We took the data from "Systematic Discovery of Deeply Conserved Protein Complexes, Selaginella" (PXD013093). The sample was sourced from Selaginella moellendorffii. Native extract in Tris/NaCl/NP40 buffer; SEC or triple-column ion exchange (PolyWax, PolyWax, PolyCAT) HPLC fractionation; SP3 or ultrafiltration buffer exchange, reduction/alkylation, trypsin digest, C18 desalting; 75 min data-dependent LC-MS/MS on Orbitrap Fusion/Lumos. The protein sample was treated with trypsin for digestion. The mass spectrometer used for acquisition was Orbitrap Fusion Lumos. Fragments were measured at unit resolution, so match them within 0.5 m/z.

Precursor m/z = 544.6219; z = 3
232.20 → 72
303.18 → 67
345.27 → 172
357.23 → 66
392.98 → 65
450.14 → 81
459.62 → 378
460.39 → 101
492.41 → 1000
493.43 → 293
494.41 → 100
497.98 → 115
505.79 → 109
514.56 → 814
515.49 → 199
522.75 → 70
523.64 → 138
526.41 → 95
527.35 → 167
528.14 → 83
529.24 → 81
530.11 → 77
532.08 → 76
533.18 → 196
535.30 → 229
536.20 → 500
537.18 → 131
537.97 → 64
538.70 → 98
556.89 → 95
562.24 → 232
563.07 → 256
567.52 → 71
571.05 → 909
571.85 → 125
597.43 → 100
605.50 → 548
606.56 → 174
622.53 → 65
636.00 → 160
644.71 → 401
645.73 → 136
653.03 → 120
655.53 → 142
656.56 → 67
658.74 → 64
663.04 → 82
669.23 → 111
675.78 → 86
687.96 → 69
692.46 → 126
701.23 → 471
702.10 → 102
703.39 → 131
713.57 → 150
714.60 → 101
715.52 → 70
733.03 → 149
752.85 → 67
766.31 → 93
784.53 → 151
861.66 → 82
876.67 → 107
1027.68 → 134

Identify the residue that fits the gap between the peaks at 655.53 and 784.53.
The two peaks differ by 129.00; this matches glutamate (E), residue mass 129.04.

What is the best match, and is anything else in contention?
RQQEIENEIFLGR
Certainty: 0.99

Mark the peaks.
y2 at 232.20; y3 at 345.27; b6(2+) at 392.98; b7(2+) at 450.14; y4 at 492.41; y4+i at 493.43; b8(2+) at 514.56; p-H2O(3+) at 538.70; b9(2+) at 571.05; y5 at 605.50; y5+i at 606.56; b10(2+) at 644.71; b5 at 655.53; b5+i at 656.56; b11(2+) at 701.23; b6 at 784.53; b8 at 1027.68